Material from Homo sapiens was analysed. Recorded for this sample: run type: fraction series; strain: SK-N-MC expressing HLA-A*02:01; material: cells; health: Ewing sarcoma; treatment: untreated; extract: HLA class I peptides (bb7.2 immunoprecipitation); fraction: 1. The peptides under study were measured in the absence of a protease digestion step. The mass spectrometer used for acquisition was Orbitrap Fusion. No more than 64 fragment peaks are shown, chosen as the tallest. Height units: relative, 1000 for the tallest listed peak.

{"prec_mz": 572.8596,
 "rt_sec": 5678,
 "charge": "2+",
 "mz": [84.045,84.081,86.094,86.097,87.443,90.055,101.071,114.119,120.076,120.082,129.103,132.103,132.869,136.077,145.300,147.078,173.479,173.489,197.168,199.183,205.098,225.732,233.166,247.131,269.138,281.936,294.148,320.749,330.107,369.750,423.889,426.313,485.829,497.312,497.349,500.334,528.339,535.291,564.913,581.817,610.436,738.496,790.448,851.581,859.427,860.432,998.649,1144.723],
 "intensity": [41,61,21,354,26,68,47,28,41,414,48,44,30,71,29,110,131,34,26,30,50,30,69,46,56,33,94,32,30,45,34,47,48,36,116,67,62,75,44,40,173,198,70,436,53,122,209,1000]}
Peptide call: KLLAAIQLFGA, 0.99
Modified residues: none; Elemental formula: C55H93N13O13; Calculated monoisotopic mass: 1143.7016 Da; Precursor error: +2.7 ppm; Source protein: Serine/threonine-protein kinase mTOR (MTOR, P42345); Protein positions: 1095-1105; Neutral mass: 1143.705 Da; Residues the ladder does not order: K1-L3
Fragment matches:
| m/z | ion |
|---|---|
| 84.045 | imm Q-17 |
| 84.081 | imm K-17 |
| 86.097 | imm L/I |
| 90.055 | y(1) |
| 101.071 | imm Q |
| 120.082 | imm F |
| 147.078 | y(2) |
| 205.098 | int FG |
| 294.148 | y(3) |
| 369.750 | b(7)^2+ |
| 426.313 | b(4) |
| 497.349 | b(5) |
| 528.339 | b(10)^2+ |
| 535.291 | y(5) |
| 610.436 | b(6) |
| 738.496 | b(7) |
| 790.448 | y(8) |
| 851.581 | b(8) |
| 998.649 | b(9) |
| 1144.723 | prec |